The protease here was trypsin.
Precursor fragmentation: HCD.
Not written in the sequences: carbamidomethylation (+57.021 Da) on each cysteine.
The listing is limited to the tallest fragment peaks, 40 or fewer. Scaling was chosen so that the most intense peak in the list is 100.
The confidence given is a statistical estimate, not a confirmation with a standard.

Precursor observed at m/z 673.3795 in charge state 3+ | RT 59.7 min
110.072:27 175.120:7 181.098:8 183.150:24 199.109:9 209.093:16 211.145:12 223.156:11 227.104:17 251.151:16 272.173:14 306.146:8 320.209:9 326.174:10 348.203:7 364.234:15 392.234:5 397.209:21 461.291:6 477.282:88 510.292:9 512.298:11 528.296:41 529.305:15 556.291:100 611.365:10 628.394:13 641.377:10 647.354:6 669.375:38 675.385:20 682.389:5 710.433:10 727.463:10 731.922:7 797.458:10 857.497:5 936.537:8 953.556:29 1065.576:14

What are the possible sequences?
(-17.03)-QPPLHLPLADPEVVTRPR
ID confidence: secure
Other possibilities: none close

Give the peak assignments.
y1 at 175.120; y2 at 272.173; y5 at 628.394; y6 at 727.463; y6++ at 364.234; y8 at 953.556; y8++ at 477.282; y12++ at 675.385; y13++ at 731.922; b2 at 209.093; b3 at 306.146; b5 at 556.291; b6 at 669.375; b10 at 1065.576; y4-NH3 at 512.298; y5-NH3 at 611.365; y6-NH3 at 710.433; y8-NH3 at 936.537; a2 at 181.098; a5 at 528.296; a6 at 641.377; internal-PL-CO at 183.150; internal-PE-CO at 199.109; internal-PL at 211.145; internal-LH-CO at 223.156; internal-PE at 227.104; internal-LH at 251.151; internal-PEV at 326.174; internal-PLH at 348.203; internal-PLAD at 397.209; internal-PLHL at 461.291; internal-PEVVTR at 682.389; imm H at 110.072

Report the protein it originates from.
Rho GTPase-activating protein SYDE1 (SYDE1, Q6ZW31), residues 621 to 638.

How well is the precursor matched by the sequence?
A theoretical m/z of 673.3776 puts the error at +2.9 ppm.